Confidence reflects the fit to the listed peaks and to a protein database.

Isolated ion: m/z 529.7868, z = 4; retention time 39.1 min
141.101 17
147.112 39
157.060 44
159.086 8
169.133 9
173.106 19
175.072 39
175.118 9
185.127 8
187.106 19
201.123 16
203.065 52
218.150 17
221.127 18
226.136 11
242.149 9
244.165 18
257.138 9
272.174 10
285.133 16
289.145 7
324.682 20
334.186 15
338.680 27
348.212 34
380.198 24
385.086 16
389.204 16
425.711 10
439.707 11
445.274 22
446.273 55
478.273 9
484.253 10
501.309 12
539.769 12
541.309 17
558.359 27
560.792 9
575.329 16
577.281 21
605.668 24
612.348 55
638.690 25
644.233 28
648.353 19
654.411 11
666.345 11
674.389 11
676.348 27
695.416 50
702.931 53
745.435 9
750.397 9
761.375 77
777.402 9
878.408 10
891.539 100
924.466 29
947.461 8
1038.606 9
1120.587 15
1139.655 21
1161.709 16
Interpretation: SDVGERPHVTFPVHIQVAK (prob. 0.99)
Elemental formula: C95H150N28O27 | Precursor mass error: -2.1 ppm | Explained intensity: 44% | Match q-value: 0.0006 | Neutral mass: 2115.118 Da
Identified fragments: {"y(1)": 147.112, "a(2)": 175.072, "y(2)-NH3": 201.123, "b(2)": 203.065, "y(2)": 218.150, "internal-IQ": 242.149, "internal-PHV": 334.186, "y(6)^2": 348.212, "b(8)^2": 439.707, "y(4)": 445.274, "y(8)^2": 446.273, "internal-VHIQ": 478.273, "b(10)^2": 539.769, "y(5)": 558.359, "internal-PVHIQ": 575.329, "y(16)^3": 605.668, "y(17)^3": 638.690, "y(6)": 695.416, "b(8)": 878.408, "y(8)": 891.539, "y(9)": 1038.606, "y(10)": 1139.655}

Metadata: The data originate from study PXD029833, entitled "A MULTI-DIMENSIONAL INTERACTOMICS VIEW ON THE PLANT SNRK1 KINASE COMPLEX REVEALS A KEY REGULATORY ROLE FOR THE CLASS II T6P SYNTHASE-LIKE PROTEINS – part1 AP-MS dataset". The sample under study is from Arabidopsis thaliana. The study maps the protein interaction landscape of the plant SnRK1 kinase complex in Arabidopsis. This part holds affinity purification–mass spectrometry runs of GSrhino-tagged SnRK1 subunits and interactors, expressed in cell cultures or seedlings, with some experiments using DSP cross-linking or digitonin. The proteins had been digested by trypsin.